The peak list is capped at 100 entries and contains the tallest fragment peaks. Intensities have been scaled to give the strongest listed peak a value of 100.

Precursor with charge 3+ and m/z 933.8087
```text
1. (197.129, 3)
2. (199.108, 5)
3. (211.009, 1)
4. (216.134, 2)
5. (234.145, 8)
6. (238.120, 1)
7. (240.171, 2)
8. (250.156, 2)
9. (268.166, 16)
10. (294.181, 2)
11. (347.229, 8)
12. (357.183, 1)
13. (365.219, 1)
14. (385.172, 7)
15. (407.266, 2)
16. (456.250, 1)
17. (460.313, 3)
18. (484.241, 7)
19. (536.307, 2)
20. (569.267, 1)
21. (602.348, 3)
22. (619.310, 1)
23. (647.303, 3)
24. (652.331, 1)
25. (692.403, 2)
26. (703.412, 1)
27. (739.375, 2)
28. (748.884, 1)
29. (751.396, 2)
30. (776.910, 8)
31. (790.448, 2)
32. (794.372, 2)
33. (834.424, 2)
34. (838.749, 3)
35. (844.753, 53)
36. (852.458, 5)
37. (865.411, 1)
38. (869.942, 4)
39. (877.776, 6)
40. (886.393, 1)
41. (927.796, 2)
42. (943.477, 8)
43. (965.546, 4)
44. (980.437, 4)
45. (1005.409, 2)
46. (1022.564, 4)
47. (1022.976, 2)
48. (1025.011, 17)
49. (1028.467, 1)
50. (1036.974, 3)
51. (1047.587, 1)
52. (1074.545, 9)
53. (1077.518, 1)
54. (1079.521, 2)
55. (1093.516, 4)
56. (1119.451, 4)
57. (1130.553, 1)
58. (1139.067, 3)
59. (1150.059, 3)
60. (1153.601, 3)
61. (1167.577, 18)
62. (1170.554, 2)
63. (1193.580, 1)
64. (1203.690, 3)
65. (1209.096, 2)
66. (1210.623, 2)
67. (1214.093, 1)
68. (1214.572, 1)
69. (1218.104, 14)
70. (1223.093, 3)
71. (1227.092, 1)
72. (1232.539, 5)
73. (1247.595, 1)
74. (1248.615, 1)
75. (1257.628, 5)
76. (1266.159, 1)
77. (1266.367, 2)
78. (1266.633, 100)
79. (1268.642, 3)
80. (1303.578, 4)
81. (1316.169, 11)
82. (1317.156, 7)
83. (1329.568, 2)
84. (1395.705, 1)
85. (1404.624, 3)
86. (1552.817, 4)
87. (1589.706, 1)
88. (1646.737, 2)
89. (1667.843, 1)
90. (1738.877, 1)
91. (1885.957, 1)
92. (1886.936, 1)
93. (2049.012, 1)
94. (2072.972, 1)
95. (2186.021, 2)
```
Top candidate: APVPTGEVYFADSFDRGSLSGWILSK
Confidence: 0.99
Mods: none | Molecular formula: C129H191N31O39 | Mass error: +4.5 ppm | Bonds covered: 19 of 25 | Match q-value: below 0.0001
Fragment annotation: PV internal = 197.129, PT internal = 199.108, y2-H2O+ = 216.134, y2+ = 234.145, a3+ = 240.171, b3-H2O+ = 250.156, b3+ = 268.166, PVP internal = 294.181, y3+ = 347.229, b4+ = 365.219, PTGE internal = 385.172, y4+ = 460.313, PTGEV internal = 484.241, y11++ = 602.348, PTGEVY internal = 647.303, b7+ = 652.331, y6+ = 703.412, b8+ = 751.396, y14++ = 776.910, y7+ = 790.448, y15++ = 834.424, y23+++ = 844.753, y16++ = 869.942, y24+++ = 877.776, parent-H2O+++ = 927.796, y17++ = 943.477, y18++ = 1025.011, y10+ = 1047.587, y19++ = 1074.545, b21++ = 1077.518, y20-NH3++ = 1130.553, y20++ = 1139.067, y21++ = 1167.577, b22++ = 1170.554, y11+ = 1203.690, y22-H2O++ = 1209.096, y22++ = 1218.104, b23++ = 1227.092, b12+ = 1247.595, y23-H2O++ = 1257.628, y23++ = 1266.633, y24++ = 1316.169, y14+ = 1552.817, y15+ = 1667.843, y16+ = 1738.877, y17+ = 1885.957, y18+ = 2049.012

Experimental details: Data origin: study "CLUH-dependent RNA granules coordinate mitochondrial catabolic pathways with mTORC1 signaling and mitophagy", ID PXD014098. Organism of origin: Mus musculus. Conditions of this sample: material: primary hepatocytes; genotype: liver-specific Cluh knockout. Protease for the digest: trypsin. Note that the data were acquired on Q Exactive with HCD fragmentation.